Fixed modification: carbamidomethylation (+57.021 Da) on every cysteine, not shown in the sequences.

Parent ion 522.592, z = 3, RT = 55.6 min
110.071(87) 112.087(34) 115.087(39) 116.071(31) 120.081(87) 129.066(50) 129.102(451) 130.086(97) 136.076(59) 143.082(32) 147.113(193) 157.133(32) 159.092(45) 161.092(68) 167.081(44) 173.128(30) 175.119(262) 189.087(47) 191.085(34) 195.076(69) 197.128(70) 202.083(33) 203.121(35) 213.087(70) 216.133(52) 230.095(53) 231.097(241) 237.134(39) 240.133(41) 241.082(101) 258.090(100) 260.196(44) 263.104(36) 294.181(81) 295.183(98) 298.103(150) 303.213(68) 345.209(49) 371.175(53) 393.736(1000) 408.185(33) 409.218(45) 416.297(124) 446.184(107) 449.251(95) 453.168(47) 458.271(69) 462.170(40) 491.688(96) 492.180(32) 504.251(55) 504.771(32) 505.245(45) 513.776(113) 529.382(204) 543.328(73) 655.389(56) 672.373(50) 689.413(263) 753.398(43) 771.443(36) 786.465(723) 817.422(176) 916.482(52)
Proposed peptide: TSMVDSKPAAAVTCK
Probability correct: 90%
Mods: only the fixed ones; Elemental formula: C64H112N18O23S2; Protein match: Biorientation of chromosomes in cell division protein 1-like 1 (Bod1l, E9Q6J5); Protein positions: 1163-1177; Order not shown by the fragments: T1-S2, M3-K7, P8-C14
Matched peaks: y1-H2O at 129.102, y1-NH3 at 130.086, y1 at 147.113, a2 at 161.092, b2 at 189.087, y8 2+ at 409.218, y8 at 817.422

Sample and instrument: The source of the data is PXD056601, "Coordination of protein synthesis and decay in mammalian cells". The sample was prepared from Mus musculus. The digestion used trypsin. MS2 spectra: HCD, acquired on Orbitrap Exploris 480.